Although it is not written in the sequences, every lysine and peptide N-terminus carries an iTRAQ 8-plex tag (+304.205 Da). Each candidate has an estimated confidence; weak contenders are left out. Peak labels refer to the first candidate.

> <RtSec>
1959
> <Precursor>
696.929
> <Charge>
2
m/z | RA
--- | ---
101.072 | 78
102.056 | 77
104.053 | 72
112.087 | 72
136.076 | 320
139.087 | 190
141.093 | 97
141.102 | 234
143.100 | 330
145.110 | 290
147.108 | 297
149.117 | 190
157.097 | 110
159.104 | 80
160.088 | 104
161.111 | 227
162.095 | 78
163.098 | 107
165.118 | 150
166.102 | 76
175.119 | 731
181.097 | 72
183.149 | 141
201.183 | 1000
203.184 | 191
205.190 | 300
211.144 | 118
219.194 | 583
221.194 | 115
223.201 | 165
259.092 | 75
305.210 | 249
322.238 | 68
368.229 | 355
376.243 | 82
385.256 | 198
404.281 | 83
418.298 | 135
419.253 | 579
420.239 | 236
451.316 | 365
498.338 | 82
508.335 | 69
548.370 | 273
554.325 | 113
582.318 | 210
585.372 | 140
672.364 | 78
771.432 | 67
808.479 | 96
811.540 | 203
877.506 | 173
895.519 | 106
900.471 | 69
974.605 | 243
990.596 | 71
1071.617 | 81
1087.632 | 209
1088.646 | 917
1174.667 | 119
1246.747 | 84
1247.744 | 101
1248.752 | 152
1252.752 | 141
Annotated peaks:
175.119,y_1
419.253,b_1
368.229,y_3-NH3
136.076,Y immonium
305.210,intact tag
974.605,y_8
582.318,b_2
811.540,y_7
385.256,y_3
877.506,b_5-H2O
585.372,y_5
554.325,a_2
895.519,b_5
808.479,b_4
498.338,y_4
112.087,R-NH3 immonium
990.596,b_6-H2O
Candidate: NYLLSLPLR
Confidence: very strong
Modified residues: only the fixed ones
Molecular formula: C58[13C]7H109N16[15N]O16
Monoisotopic mass: 1391.8443 Da
Explained intensity: 31%
Cleavages seen: 6 of 8
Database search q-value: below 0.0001
Stretches of unproven order: P7-L8

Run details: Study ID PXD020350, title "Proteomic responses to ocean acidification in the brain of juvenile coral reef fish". Sample organism: Acanthochromis polyacanthus. The sample: material: whole brain; time: juvenile, 5 weeks old; extract: protein, tryptic peptides, SCX fractionated; mixed channels: control and elevated CO2 (short-term, long-term, inter-generational) for sensitive and tolerant parental phenotypes. Proteolysis was carried out with trypsin. Which instrument? Q Exactive HF.